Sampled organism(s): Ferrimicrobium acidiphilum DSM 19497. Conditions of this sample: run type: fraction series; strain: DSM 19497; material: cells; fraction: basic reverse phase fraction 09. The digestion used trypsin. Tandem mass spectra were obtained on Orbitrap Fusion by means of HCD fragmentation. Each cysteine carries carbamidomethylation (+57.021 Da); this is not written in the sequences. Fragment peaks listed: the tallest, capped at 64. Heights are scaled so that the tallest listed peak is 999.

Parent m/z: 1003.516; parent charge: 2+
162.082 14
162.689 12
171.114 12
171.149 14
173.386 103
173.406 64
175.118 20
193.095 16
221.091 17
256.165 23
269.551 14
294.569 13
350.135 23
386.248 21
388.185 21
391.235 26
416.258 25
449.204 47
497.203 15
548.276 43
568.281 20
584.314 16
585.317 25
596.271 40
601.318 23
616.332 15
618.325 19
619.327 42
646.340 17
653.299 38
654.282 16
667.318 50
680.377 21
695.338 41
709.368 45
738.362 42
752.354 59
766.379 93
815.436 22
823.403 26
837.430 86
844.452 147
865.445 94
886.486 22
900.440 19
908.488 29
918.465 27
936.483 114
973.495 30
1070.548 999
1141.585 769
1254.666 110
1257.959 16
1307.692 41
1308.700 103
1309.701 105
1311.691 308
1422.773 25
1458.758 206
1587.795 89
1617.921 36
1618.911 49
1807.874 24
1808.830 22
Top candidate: VVGYEFGIAPEPTTEQLR [secure, 99%]
Monoisotopic mass: 2005.0157 Da; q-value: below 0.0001; Species: Ferrimicrobium acidiphilum; Order not fixed by the main ion series: P12-E15, Q16-L17
What each peak is: {"GI internal": 171.114, "a2": 171.149, "y1": 175.118, "GY-CO internal": 193.095, "GY internal": 221.091, "b3": 256.165, "GYE internal": 350.135, "y3": 416.258, "VGYE internal": 449.204, "GYEF internal": 497.203, "b5": 548.276, "y11-NH3(2+)": 619.327, "b6": 695.338, "b7": 752.354, "y7": 844.452, "b8": 865.445, "a9": 908.488, "b9-H2O": 918.465, "b9": 936.483, "y8": 973.495, "y9": 1070.548, "y10": 1141.585, "y11": 1254.666, "y12": 1311.691, "y13": 1458.758, "y14": 1587.795, "y16": 1807.874}